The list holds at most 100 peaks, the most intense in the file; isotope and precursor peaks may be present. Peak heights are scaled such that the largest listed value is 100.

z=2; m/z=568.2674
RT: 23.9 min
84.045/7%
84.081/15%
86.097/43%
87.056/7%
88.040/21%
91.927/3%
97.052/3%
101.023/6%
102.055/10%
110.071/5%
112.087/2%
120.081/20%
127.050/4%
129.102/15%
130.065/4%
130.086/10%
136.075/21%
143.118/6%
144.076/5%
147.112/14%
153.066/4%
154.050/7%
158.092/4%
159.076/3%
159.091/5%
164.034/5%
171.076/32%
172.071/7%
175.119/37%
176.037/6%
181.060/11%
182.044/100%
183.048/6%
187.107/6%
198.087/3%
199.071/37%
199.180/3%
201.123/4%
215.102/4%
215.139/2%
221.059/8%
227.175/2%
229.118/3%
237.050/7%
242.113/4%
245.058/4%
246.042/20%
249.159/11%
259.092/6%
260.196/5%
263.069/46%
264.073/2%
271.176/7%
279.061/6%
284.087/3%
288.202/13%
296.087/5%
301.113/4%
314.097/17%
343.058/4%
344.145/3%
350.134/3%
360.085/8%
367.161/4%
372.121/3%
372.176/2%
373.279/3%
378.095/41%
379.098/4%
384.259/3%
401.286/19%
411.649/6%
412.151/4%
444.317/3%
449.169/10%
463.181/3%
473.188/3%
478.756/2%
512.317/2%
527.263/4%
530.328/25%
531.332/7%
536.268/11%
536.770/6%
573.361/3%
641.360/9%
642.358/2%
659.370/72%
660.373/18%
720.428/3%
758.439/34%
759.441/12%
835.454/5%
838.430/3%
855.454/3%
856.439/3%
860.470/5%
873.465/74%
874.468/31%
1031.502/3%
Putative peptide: DM[Oxidation]DVEELLR (prob. 0.99)
Chemical formula: C46H78N12O19S; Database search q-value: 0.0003; Source protein: Metal-dependent carboxypeptidase (ctaQ, B5Y9R3); Residues: 429-437; Organism: Coprothermobacter proteolyticus; Precursor neutral mass: 1134.520 Da; Order taken from the database: D1-M2
Interpreted peaks:
84.045 → immonium E-H2O
86.097 → immonium L/I
88.040 → a1
102.055 → immonium E
112.087 → immonium R-NH3
158.092 → y1-NH3
175.119 → y1
187.107 → internal DV-CO
199.071 → b2-CH4SO
199.180 → internal LL-CO
201.123 → internal VE-CO
215.102 → internal DV
227.175 → internal LL
229.118 → internal VE
245.058 → b2-H2O
259.092 → internal EE
263.069 → b2
264.073 → b2 13C
271.176 → y2-NH3
288.202 → y2
314.097 → b3-CH4SO
344.145 → internal DVE
360.085 → b3-H2O
372.176 → internal EEL
378.095 → b3
379.098 → b3 13C
384.259 → y3-NH3
401.286 → y3
473.188 → internal DVEE
512.317 → y4-H2O
530.328 → y4
531.332 → y4 13C
536.268 → precursor-CH4SO 2+
536.770 → precursor-CH4SO 2+ 13C
641.360 → y5-H2O
642.358 → y5-H2O 13C
659.370 → y5
660.373 → y5 13C
758.439 → y6
759.441 → y6 13C
855.454 → y7-H2O
856.439 → y7-NH3
873.465 → y7
874.468 → y7 13C
Apparently also in the isolation window: NGEDFEALIK/2 at m/z 568.29, with y1 147.112, b2 172.071, y2 260.196, b3 301.113, y3 373.279, y4 444.317, y5 573.361, y6 720.428, y7 835.454

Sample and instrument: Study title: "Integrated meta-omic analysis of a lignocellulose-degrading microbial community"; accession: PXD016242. The sample: organism: SEM1b microbial consortium (Ruminiclostridium thermocellum, Coprothermobacter proteolyticus, Methanothermobacter thermautotrophicus and others); material: cells from culture; medium: spruce cellulose medium; time: 18 h. Enzymatic digestion was performed using trypsin. Instrument: Q Exactive (fragmentation by HCD).